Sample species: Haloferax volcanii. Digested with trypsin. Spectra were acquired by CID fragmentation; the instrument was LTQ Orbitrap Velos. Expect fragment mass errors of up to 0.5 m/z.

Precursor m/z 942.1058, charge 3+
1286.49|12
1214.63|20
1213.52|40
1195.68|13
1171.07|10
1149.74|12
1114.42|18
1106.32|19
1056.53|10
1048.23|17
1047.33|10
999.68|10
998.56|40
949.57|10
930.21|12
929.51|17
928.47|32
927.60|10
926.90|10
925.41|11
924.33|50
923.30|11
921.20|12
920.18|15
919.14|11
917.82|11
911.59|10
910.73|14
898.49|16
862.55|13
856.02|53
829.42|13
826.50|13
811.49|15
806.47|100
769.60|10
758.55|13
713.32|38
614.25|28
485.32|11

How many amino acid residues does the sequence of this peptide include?
Length: 25 residues.

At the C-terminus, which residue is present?
R, arginine.

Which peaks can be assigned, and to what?
485.32 = y3, 614.25 = y4, 713.32 = y5, 826.50 = y6, 927.60 = y7, 1056.53 = y8, 1286.49 = y10, 806.47 = y13 2+, 856.02 = y14 2+, 998.56 = y17 2+, 1048.23 = y18 2+, 829.42 = b8, 928.47 = b9, 1114.42 = b11, 1213.52 = b12, 1106.32 = b21 2+, 929.51 = b9 isotope, 1214.63 = b12 isotope

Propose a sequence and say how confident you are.
VLDEDGTVVGEVPDIDDETLVEM(ox)YR (confident)

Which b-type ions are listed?
b8, b9, b11, b12 and b21.

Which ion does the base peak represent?
Peak m/z 806.47 -> y13 2+: the last 13 residues (PDIDDETLVEMYR), charge 2+.

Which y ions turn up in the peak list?
y3, y4, y5, y6, y7, y8, y10, y13, y14, y17 and y18.